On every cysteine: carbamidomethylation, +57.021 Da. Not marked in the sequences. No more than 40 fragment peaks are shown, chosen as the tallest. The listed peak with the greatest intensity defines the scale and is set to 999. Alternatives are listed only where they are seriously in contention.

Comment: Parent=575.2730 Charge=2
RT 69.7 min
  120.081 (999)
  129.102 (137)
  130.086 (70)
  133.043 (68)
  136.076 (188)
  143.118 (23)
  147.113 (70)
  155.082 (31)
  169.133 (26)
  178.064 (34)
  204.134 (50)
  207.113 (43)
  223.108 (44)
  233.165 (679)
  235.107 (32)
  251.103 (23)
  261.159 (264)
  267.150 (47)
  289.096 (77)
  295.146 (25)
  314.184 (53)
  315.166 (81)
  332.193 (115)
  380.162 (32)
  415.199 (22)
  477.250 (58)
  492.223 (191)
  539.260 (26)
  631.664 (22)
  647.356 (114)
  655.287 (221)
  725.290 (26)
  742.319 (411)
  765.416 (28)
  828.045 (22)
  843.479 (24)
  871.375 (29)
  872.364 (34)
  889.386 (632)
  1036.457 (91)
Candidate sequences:
1. LFFSYCQGK (prob. 0.99)
Mods: only the fixed ones
Theoretical neutral mass: 1148.5325 Da
Share of listed intensity explained: 92%
Cleavages seen: 8 of 8
Cleavage: one end was not made by the enzyme
Residues whose order the peaks leave open: none
Annotation: 147.11 y1 | 204.13 y2 | 332.19 y3 | 492.22 y4 | 655.29 y5 | 742.32 y6 | 889.39 y7 | 1036.46 y8 | 261.16 b2 | 129.10 y1-H2O | 130.09 y1-NH3 | 314.18 y3-H2O | 315.17 y3-NH3 | 725.29 y6-NH3 | 871.38 y7-H2O | 872.36 y7-NH3 | 477.25 b4-H2O | 233.17 a2 | 207.11 internal-FS-CO | 223.11 internal-SY-CO | 235.11 internal-FS | 251.10 internal-SY | 267.15 internal-FF-CO | 289.10 internal-CQ | 295.15 internal-FF | 120.08 F immonium | 133.04 C(cam) immonium | 136.08 Y immonium

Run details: The proteins had been digested by trypsin. Measured on Orbitrap Exploris 480 (HCD).